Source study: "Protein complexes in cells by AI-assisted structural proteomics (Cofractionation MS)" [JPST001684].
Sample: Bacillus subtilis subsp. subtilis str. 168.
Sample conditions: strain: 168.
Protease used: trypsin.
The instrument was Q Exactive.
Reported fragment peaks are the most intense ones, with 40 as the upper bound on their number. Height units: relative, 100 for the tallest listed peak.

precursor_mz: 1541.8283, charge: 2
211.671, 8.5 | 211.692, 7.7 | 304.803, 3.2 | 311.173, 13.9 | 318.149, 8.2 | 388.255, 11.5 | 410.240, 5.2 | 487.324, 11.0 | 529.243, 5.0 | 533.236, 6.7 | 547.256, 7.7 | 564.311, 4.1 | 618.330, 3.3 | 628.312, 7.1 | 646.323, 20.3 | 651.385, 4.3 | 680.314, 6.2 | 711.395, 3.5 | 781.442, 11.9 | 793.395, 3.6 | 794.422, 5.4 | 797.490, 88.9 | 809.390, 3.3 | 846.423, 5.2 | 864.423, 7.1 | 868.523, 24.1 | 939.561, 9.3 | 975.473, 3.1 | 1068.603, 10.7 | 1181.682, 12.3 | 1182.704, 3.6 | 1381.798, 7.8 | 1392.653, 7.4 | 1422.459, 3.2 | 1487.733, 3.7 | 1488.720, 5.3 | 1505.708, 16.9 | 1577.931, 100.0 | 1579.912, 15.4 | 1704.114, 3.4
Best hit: IGM[+15.9949]TQVFAENGDLIPVTVIEAAPNVVLQK (confident, 99%)
Calculated monoisotopic mass: 3081.6420 Da | Precursor error: +0.0 ppm | Share of listed intensity explained: 82% | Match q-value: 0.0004 | Organism: Bacillus subtilis | Measured neutral mass: 3081.642 Da | Order not shown by the fragments: I1-M3, T4-Q5, E9-L13, P15-V16, T17-V18, P23-V25, L27-K29
Ion assignments: int PNV at 311.173, b3 at 318.149, y3 at 388.255, int PNVV at 410.240, y4 at 487.324, b5-H2O at 529.243, b5 at 547.256, a6 at 618.330, b6-H2O at 628.312, b6 at 646.323, int PNVVLQ at 651.385, b7 at 793.395, y7 at 797.490, b8-H2O at 846.423, b8 at 864.423, y8 at 868.523, y9 at 939.561, b9-H2O at 975.473, y10 at 1068.603, y11 at 1181.682, y13 at 1381.798, b13 at 1392.653, b14-H2O at 1487.733, b14-NH3 at 1488.720, b14 at 1505.708, y15 at 1577.931